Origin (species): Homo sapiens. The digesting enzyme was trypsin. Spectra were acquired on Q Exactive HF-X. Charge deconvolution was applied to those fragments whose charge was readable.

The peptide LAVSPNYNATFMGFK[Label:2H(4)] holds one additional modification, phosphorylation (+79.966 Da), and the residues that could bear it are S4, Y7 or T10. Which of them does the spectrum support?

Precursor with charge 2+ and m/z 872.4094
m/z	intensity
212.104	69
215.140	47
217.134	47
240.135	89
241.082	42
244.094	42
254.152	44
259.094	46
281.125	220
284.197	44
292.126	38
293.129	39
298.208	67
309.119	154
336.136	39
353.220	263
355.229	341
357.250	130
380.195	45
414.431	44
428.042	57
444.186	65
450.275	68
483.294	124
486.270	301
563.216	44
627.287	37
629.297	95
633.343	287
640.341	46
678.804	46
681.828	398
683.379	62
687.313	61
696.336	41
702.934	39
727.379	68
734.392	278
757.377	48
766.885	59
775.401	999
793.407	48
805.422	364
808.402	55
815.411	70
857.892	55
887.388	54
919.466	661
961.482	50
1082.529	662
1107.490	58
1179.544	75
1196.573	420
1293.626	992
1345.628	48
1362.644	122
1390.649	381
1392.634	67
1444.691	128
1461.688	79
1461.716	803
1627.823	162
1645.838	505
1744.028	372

The modification is placed on S4, which gives LAVS[Phospho]PNYNATFMGFK[Label:2H(4)]. y9 at 1082.529, y10 at 1196.573 and y11 at 1293.626: consistent with S4, not with Y7. Fits S4, not T10: y8 at 919.466, y9 at 1082.529 and y11 at 1293.626.

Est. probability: 99%
Peak assignments: 298.208 [y2] | 355.229 [y3] | 486.270 [y4] | 633.343 [y5] | 734.392 [y6] | 805.422 [y7] | 919.466 [y8] | 1082.529 [y9] | 1196.573 [y10] | 1293.626 [y11] | 284.197 [b3] | 1179.544 [y10-17] | 1362.644 [y12-98] | 681.828 [y12-98(2+)] | 1461.716 [y13-98] | 766.885 [y14-98(2+)] | 353.220 [b4-98] | 450.275 [b5-98] | 727.379 [b7-98] | 212.104 [internal PN] | 336.136 [internal FMG]